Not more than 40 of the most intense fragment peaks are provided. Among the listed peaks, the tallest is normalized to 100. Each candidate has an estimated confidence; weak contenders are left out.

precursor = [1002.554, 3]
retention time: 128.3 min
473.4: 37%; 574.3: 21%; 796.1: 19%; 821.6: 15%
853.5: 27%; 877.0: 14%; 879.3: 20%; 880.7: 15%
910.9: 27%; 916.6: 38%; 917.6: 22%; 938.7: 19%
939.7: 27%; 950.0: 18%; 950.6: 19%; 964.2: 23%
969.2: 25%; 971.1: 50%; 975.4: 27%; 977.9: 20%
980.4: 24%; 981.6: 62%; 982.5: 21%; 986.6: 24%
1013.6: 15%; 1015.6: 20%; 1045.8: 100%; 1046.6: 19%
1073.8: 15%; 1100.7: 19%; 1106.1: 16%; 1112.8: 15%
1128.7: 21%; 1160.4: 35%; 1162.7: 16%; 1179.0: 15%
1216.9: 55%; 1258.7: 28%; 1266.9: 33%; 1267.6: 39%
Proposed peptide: [+229.1629]-K[+229.1629]LIDSLEWM[+15.9949]DDGLVNDITPK[+229.1629]
ID confidence: 99%
PTMs: a TMT 6/10/11-plex tag on the N-terminus, a TMT 6/10/11-plex tag on K1, oxidation on M9 and a TMT 6/10/11-plex tag on K20 | Molecular formula: C126[13C]12H224N27[15N]3O41S | Theoretical neutral mass: 3004.6400 Da | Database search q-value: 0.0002 | Protein match: Fatty acyl-CoA reductase 1 (FAR1, Q8WVX9) | Protein positions: 176-195 | Protein's organism: Homo sapiens | Observed mass: 3004.640 Da | Stretches of unproven order: K1-M9, L13-V14, N15-D16, P19-K20
Peak assignments:
y_2: 473.4
y_3: 574.3
b_9++: 796.1
b_10++: 853.5
b_11++: 910.9
y_6: 916.6
y_6 iso1: 917.6
b_12++ or y_14++: 939.7
y_7 or b_5: 1015.6
b_14++: 1045.8
y_8: 1128.7
b_16++: 1160.4
b_17++: 1216.9
b_18-NH3++ or b_18-H2O++: 1258.7
b_18++: 1267.6

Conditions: The sample material stems from Homo sapiens. Conditions of this sample: fraction: 17. Enzyme used for proteolysis: trypsin. Peptides were fragmented with CID and the spectra were recorded on Orbitrap Fusion Lumos. Expect fragment mass errors of up to 0.5 m/z.